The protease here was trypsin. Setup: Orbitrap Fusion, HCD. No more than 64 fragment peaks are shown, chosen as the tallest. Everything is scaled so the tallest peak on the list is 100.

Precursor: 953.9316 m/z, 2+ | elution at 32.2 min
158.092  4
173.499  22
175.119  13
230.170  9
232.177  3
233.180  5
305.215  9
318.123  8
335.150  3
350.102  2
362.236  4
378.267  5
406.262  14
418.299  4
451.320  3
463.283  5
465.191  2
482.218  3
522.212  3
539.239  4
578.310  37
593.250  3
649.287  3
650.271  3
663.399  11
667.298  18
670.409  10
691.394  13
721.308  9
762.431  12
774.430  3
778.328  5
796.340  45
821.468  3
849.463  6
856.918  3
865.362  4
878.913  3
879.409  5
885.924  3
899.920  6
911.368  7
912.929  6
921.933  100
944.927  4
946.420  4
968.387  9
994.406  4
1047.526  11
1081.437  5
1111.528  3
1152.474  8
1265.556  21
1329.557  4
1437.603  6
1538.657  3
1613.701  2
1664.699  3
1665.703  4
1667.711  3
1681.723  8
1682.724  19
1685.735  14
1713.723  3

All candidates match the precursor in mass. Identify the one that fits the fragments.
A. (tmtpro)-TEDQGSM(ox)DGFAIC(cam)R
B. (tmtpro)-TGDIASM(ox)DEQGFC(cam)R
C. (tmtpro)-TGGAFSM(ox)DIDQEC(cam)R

It's B: (tmtpro)-TGDIASM(ox)DEQGFC(cam)R.

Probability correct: 0.99
Peaks accounted for: 175.12 = y1; 335.15 = y2; 482.22 = y3; 539.24 = y4; 667.30 = y5; 796.34 = y6; 911.37 = y7; 1329.56 = y11; 406.26 = b1; 463.28 = b2; 578.31 = b3; 691.39 = b4; 762.43 = b5; 849.46 = b6; 1111.53 = b8; 158.09 = y1-NH3; 318.12 = y2-NH3; 465.19 = y3-NH3; 522.21 = y4-NH3; 650.27 = y5-NH3; 778.33 = y6-H2O; 994.41 = y8-CH4SO; 1081.44 = y9-CH4SO; 1152.47 = y10-CH4SO; 1265.56 = y11-CH4SO; 1437.60 = y13-CH4SO; 1047.53 = b8-CH4SO; 378.27 = a1; 663.40 = a4; 821.47 = a6; 921.93 = parent-CH4SO++; 944.93 = parent-H2O++; 350.10 = SM(ox)D internal; 305.22 = intact tag